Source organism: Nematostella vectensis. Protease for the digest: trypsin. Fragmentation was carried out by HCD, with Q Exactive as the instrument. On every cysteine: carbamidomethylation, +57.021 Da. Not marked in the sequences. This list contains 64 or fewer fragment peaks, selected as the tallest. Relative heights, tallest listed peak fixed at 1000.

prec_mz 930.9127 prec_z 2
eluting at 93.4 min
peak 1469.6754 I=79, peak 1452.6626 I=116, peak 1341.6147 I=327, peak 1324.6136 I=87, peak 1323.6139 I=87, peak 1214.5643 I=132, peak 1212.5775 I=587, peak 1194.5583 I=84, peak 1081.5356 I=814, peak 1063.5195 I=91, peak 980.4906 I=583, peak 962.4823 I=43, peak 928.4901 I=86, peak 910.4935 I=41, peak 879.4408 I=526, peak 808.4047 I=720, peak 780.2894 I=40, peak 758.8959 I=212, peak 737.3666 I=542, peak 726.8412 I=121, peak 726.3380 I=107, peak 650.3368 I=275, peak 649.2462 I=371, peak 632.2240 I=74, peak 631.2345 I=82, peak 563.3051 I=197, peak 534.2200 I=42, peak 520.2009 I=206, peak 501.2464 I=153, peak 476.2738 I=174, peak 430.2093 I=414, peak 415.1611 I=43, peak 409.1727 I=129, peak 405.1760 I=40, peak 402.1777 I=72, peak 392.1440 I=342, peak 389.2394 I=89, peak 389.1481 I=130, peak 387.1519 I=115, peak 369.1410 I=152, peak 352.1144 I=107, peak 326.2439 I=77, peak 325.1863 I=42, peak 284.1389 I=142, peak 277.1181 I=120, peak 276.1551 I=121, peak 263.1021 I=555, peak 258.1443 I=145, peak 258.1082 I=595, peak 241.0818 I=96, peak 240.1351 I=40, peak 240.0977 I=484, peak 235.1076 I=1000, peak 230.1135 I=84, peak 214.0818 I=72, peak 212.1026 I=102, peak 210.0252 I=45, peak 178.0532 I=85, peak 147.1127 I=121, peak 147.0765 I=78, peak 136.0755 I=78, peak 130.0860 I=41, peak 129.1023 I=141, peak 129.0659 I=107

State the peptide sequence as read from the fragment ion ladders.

Converting the precursor at m/z 930.9127 (2+) to neutral mass gives 1859.811 Da.

y series, read from the C-terminus, beginning at water plus a proton (19.018):
y1 147.1127: +128.0949 = K
y2 276.1551: +129.0424 = E
y3 389.2394: +113.0843 = L/I
y4 476.2738: +87.0344 = S
y5 563.3051: +87.0313 = S
y6 650.3368: +87.0317 = S
y7 737.3666: +87.0298 = S
y8 808.4047: +71.0381 = A
y9 879.4408: +71.0361 = A
y10 980.4906: +101.0498 = T
y11 1081.5356: +101.0450 = T
y12 1212.5775: +131.0419 = M
y13 1341.6147: +129.0372 = E
y14 1469.6754: +128.0607 = Q
Subtracting the last y ion from MH+: 391.14 = a gap of unknown composition

The b series goes from the N-terminus, and its starting value is a proton (1.007):
b2 263.1021: +262.0948 = a gap that could be D + F, or M + M
b3 392.1440: +129.0419 = E
b4 520.2009: +128.0569 = Q
b5 649.2462: +129.0453 = E
b6 780.2894: +131.0432 = M

That gives [gap 262.0948]EQEMTTAASSSSLEK; these steps do not settle the rest. L = Leu or Ile.

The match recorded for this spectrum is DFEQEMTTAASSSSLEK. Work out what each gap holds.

262.0948: DF, 262.095 by calculation
Its calculated mass is 1859.809 Da, and the precursor gives 1859.811.

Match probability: 0.99
Fragment matches: y1-H2O+ (129.1023) | y1-NH3+ (130.0860) | y1+ (147.1127) | int(AAS-H2O) (212.1026) | int(AAS) (230.1135) | a2+ (235.1076) | int(EQ-H2O) (240.0977) | int(EQ) (258.1082) | y2-H2O+ (258.1443) | b2+ (263.1021) | y2+ (276.1551) | int(FE) (277.1181) | int(EQE-H2O) (369.1410) | int(EQE) (387.1519) | int(QEM) (389.1481) | y3+ (389.2394) | b3+ (392.1440) | int(FEQ) (405.1760) | y4+ (476.2738) | b4+ (520.2009) | int(FEQE) (534.2200) | y5+ (563.3051) | b5-H2O+ (631.2345) | b5-NH3+ (632.2240) | b5+ (649.2462) | y6+ (650.3368) | y14-H2O++ (726.3380) | y14-H2O++ iso1 (726.8412) | y7+ (737.3666) | b6+ (780.2894) | y8+ (808.4047) | y9+ (879.4408) | y10-H2O+ (962.4823) | y10+ (980.4906) | y11-H2O+ (1063.5195) | y11+ (1081.5356) | y12-H2O+ (1194.5583) | y12+ (1212.5775) | y13-H2O+ (1323.6139) | y13-H2O+ iso1 (1324.6136) | y13+ (1341.6147) | y14-NH3+ (1452.6626) | y14+ (1469.6754)